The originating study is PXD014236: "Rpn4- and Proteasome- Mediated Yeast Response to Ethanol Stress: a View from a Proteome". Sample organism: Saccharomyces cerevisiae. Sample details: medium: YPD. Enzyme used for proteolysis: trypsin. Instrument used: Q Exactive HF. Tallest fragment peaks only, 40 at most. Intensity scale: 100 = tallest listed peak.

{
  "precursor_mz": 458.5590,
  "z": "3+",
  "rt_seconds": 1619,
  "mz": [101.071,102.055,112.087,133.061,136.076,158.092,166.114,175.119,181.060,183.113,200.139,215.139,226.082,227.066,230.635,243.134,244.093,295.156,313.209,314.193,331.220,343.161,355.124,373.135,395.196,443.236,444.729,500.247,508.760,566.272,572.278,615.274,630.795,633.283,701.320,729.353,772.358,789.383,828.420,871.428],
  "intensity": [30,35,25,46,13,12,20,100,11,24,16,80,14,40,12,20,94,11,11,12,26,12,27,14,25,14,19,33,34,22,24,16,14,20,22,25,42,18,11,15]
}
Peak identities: 175.119: y(1); 331.220: y(2); 166.114: y(2)^2+; 230.635: y(3)^2+; 295.156: y(4)^2+; 789.383: y(6); 395.196: y(6)^2+; 444.729: y(7)^2+; 508.760: y(8)^2+; 566.272: y(9)^2+; 630.795: y(10)^2+; 243.134: b(2); 158.092: y(1)-NH3; 313.209: y(2)-H2O; 314.193: y(2)-NH3; 443.236: y(3)-NH3; 572.278: y(4)-NH3; 701.320: y(5)-NH3; 772.358: y(6)-NH3; 871.428: y(7)-NH3; 500.247: y(8)-NH3^2+; 215.139: a(2); 244.093: DQ internal; 343.161: DQV internal; 355.124: EDQ-H2O internal; 373.135: EDQ internal; 101.071: imm(Q); 102.055: imm(E); 112.087: imm(R-NH3)
Peptide: LEDQVAEEERR - 0.99
Chemical formula: C55H92N18O23; Monoisotopic mass: 1372.6583 Da; Explained intensity: 78%; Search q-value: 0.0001; From protein: Heat shock protein 104 (HSP104, P31539); Position in protein: 520-530; Organism: Saccharomyces cerevisiae